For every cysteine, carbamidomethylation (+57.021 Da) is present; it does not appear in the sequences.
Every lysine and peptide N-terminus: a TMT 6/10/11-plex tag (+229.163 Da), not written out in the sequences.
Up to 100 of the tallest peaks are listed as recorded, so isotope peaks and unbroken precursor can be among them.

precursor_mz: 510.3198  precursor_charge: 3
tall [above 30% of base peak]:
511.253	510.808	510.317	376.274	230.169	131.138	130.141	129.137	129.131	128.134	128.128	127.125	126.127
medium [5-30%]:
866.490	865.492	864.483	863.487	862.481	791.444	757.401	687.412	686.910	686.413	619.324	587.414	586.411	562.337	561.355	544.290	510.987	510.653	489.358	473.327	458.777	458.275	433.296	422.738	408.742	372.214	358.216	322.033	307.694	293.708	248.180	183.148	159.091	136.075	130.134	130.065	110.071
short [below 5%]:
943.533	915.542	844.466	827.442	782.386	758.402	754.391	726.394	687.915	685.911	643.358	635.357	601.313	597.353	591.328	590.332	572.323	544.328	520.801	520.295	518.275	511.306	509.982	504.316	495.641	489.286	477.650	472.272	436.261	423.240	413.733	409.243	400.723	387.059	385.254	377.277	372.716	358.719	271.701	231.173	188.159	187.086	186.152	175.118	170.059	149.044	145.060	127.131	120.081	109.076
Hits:
1) LRDETVPLK - 0.98
Molecular formula: C63[13C]8H123N15[15N]2O19 | Theoretical neutral mass: 1527.9390 Da | Matched intensity: 55% | Bonds covered: 6 of 8 | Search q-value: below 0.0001 | Protein: E3 ubiquitin-protein ligase RNF213 (Rnf213, E9Q555) | Measured neutral mass: 1527.938 Da
Annotated peaks: 128.134 [reporter], 230.169 [tag ion], 510.317 [prec^3], 128.128 [reporter], 131.138 [reporter], 127.125 [reporter], 126.127 [reporter], 129.137 [reporter], 129.131 [reporter], 376.274 [y1], 130.141 [reporter], 130.134 [reporter], 586.411 [y3], 510.653 [prec^3 isotope], 489.358 [y2], 422.738 [b5^2], 307.694 [b3^2], 510.987 [prec^3 2nd isotope], 293.708 [y3^2], 372.214 [b4^2], 587.414 [y3 isotope], 377.277 [y1 isotope], 472.272 [b6^2], 520.801 [b7^2], 827.442 [b5-17], 413.733 [b5-18^2], 915.542 [a6], 504.316 [prec-18^3], 372.716 [b4^2 isotope], 943.533 [b6], 844.466 [b5], 726.394 [b4-17], 423.240 [b5^2 isotope], 127.131 [reporter], 597.353 [b3-17], 231.173 [tag ion isotope], 385.254 [y5-17^2]

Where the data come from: The sample was sourced from Mus musculus. Cleavage enzyme: trypsin. Acquisition details: instrument Q Exactive Plus, fragmentation HCD.